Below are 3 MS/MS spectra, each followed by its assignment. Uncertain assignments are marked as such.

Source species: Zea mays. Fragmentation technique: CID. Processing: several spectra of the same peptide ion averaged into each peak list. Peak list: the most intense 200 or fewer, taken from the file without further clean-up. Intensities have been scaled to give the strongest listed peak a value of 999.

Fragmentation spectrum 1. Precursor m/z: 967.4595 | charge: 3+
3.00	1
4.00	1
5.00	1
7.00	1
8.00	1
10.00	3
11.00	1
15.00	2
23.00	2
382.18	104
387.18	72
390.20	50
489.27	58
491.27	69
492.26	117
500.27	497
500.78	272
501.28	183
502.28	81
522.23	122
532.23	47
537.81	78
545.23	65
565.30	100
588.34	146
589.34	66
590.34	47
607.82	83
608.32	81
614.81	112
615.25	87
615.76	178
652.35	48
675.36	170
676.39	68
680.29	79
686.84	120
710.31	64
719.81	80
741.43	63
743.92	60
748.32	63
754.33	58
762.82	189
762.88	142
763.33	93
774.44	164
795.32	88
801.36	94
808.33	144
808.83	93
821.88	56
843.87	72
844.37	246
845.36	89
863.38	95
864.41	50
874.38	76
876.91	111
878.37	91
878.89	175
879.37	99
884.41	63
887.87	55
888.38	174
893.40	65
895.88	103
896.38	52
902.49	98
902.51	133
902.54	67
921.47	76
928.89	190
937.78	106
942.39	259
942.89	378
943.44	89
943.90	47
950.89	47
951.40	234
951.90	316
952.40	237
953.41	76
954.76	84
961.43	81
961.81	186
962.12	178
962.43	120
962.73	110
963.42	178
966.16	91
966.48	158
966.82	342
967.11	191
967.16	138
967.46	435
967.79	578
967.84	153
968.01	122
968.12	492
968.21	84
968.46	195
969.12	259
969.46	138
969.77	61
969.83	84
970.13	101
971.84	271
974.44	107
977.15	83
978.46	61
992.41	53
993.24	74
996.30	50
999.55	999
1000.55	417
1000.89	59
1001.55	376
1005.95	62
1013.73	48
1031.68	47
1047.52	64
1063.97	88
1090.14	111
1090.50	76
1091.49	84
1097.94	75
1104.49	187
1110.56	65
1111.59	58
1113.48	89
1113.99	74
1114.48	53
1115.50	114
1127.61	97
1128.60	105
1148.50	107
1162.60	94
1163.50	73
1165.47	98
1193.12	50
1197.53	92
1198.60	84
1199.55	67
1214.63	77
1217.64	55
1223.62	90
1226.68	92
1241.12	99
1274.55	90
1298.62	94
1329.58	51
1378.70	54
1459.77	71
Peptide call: ASDWHLEGAFDFFYSQPQVSVVNTR
Posterior probability: 90%
Modified residues: none
Calculated monoisotopic mass: 2899.3566 Da
Peak annotations: y9 (999.55) | p^3 iso1 (967.79) | y9^2 (500.27) | p^3 iso2 (968.12) | p^3 (967.46) | y9 iso1 (1000.55) | b16-NH3^2 (942.89) | y9 iso2 (1001.55) | b16^2 iso1 (951.90) | y9^2 iso1 (500.78) | b16-H2O^2 (942.39) | b16^2 iso2 (952.40) | b16^2 (951.40) | p^3 iso3 (968.46) | b19-H2O^2 (1104.49) | y9^2 iso2 (501.28) | y6 (675.36) | y7 (774.44) | y5 (588.34) | y13^2 (762.88) | y8 (902.51) | b20-NH3^2 (1148.50) | y10 iso1 (1128.60) | b8-H2O iso1 (879.37) | y10 (1127.61) | b21-H2O^2 (1197.53) | b8-H2O (878.37) | b19^2 (1113.48) | b18^2 (1063.97) | b11^2 (615.25) | y11^2 (607.82) | y11^2 iso1 (608.32) | p-H2O^3 (961.43) | y11 (1214.63) | b19^2 iso1 (1113.99) | b14^2 (843.87) | y9-H2O^2 (491.27) | y5 iso1 (589.34) | int(FFYS) (545.23) | y10-NH3 (1110.56) | b6 (710.31) | y4 (489.27) | b19^2 iso2 (1114.48) | y3 (390.20) | y5 iso2 (590.34)

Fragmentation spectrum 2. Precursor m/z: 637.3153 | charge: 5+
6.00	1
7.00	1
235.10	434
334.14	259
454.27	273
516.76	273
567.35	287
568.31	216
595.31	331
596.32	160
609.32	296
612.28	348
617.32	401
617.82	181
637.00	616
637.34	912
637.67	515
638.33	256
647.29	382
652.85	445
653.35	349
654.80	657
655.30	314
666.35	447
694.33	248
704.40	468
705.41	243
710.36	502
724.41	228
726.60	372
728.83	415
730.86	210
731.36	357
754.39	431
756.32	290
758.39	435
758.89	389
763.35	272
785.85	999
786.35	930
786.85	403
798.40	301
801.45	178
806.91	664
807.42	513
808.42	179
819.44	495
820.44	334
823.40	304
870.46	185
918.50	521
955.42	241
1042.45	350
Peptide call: DFADVHGLVMHAYNPPNADSLVDHLGLHK
Posterior probability: 90%
Modified residues: none
Calculated monoisotopic mass: 3181.5404 Da
Peak annotations: b14^2 (785.85) | b14^2 iso1 (786.35) | y15^2 (806.91) | y8 (918.50) | y15^2 iso1 (807.42) | y7 (819.44) | y6 (704.40) | y12^2 (652.85) | y14^2 (758.39) | a2 (235.10) | b13^2 (728.83) | b14^2 iso2 (786.85) | y11^2 (617.32) | y14^2 iso1 (758.89) | b12^2 (647.29) | y12^2 iso1 (653.35) | y7 iso1 (820.44) | y15-NH3^2 (798.40) | y5 (567.35) | y4 (454.27) | b3 (334.14) | y6 iso1 (705.41) | y11^2 iso1 (617.82) | y7-H2O (801.45)

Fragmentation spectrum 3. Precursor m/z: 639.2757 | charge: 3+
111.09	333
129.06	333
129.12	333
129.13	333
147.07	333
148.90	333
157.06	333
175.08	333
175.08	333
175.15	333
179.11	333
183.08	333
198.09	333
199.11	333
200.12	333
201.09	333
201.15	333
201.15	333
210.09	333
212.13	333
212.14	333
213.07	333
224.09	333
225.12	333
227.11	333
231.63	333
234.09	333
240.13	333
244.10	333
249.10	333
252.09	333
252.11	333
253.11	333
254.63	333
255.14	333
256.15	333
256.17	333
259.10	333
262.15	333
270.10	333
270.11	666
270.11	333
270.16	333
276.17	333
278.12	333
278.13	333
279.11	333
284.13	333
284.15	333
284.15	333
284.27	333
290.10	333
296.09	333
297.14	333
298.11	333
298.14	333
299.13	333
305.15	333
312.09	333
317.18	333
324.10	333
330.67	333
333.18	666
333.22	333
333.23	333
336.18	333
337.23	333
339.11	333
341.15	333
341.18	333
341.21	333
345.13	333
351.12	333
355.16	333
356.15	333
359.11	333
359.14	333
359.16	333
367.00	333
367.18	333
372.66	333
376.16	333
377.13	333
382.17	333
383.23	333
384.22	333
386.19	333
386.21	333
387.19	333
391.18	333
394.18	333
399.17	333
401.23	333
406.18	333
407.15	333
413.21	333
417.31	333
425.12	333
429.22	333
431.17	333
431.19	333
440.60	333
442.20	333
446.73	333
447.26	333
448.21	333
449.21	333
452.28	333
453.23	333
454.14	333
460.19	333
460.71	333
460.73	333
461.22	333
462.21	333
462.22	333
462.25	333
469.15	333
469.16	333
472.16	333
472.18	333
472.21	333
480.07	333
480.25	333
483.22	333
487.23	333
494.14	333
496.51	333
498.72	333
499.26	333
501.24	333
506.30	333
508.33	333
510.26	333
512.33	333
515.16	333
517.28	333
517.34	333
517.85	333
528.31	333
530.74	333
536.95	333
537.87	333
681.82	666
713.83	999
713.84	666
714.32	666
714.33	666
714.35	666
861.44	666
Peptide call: [+42.0106]-ASSSDPWM[+15.9949]KEYNEASR
Posterior probability: 75%
Other candidates: [+42.0106]-ASSSDPW[+15.9949]MKEYNEASR (confidence 15%)
Same sequence; the site is what is uncertain.
Peak annotations, assuming the first: y11^2 (713.83) | b3-H2O (270.11) | y3 (333.18) | y11-CH4SO^2 (681.82) | y11^2 iso1 (714.32) | y11^2 iso1 (714.33) | b2-H2O (183.08) | b2 (201.09) | y2 (262.15) | y4 (462.22) | b5-H2O (472.16) | y8^2 (498.72)